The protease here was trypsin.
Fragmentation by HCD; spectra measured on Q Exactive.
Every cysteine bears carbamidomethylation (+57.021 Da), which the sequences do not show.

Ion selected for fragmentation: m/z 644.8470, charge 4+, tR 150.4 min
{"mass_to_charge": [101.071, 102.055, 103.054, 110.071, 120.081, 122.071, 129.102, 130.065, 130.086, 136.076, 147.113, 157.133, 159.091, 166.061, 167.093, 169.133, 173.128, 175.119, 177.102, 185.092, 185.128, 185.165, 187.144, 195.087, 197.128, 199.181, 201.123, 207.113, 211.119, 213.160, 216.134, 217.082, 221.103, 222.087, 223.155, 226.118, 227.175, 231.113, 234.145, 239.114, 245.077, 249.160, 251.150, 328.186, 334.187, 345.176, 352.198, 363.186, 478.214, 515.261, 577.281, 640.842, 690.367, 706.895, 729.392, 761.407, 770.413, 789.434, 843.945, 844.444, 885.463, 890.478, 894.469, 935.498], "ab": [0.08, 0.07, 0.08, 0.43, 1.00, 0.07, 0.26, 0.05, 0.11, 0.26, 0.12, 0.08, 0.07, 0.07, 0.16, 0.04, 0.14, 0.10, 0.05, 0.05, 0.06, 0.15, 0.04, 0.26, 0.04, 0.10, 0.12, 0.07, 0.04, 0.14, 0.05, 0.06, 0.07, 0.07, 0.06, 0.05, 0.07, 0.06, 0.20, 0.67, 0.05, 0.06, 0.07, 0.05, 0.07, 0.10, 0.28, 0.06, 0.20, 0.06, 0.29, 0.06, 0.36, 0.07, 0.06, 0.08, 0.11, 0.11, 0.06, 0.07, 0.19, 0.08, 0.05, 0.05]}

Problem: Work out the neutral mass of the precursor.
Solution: 2575.359 Da, which is the difference m/z − 1.00728 multiplied by 4.

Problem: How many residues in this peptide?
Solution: Its length is 22 residues.

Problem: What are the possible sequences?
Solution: THLYTLIVRPDETFTVLVDESK [confident]

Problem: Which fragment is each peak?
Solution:
imm. E: 102.055
imm. H: 110.071
imm. F: 120.081
y1-H2O: 129.102
y1-NH3: 130.086
imm. Y: 136.076
y1: 147.113
int TV-CO: 173.128
int IV-CO: 185.165
int LI-CO: 199.181
int TV: 201.123
a2: 211.119
int IV: 213.160
y2-H2O: 216.134
int ES: 217.082
b2-H2O: 221.103
int HL-CO: 223.155
int LI: 227.175
y2: 234.145
b2: 239.114
int DE: 245.077
int HL: 251.150
int LVD: 328.186
b3-H2O: 334.187
y3-H2O: 345.176
b3: 352.198
y3: 363.186
y4: 478.214
b4: 515.261
y5: 577.281
y6: 690.367
b6: 729.392
b13-H2O++: 761.407
b13++: 770.413
y7: 789.434
b14++: 843.945
b14++ M+1: 844.444
b15-H2O++: 885.463
y8: 890.478
b15++: 894.469
b16-NH3++: 935.498

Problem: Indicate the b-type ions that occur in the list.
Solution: b2, b3, b4, b6, b13, b14 and b15.